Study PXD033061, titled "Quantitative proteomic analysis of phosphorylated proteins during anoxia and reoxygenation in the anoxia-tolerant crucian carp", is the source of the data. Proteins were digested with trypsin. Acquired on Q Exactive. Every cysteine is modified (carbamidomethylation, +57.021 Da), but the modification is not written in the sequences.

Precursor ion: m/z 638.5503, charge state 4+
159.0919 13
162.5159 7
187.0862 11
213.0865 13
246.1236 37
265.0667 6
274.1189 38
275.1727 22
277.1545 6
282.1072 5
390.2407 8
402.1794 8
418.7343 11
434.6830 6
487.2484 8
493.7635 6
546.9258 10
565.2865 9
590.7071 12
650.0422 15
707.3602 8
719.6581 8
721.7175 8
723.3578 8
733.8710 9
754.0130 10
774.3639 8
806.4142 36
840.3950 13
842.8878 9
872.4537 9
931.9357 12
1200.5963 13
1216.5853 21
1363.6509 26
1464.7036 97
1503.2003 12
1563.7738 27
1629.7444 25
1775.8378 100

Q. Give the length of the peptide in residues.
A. It contains 21 residues.

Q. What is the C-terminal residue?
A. K (lysine).

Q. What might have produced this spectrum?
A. SWQWTSPDVTFSWHYRPDGAK
How sure: 99%

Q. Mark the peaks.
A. 159.0919 (imm. W) | 187.0862 (y4-NH3++) | 213.0865 (int(PD)) | 246.1236 (a2+) | 274.1189 (b2+) | 275.1727 (y3+) | 402.1794 (b3+) | 487.2484 (y5+) | 565.2865 (y9++) | 806.4142 (y7+) | 931.9357 (y16++) | 1216.5853 (y10+) | 1363.6509 (y11+) | 1464.7036 (y12+) | 1563.7738 (y13+) | 1775.8378 (y15+)

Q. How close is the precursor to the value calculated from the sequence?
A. By calculation the m/z is 638.5502, which means an error of +0.2 ppm.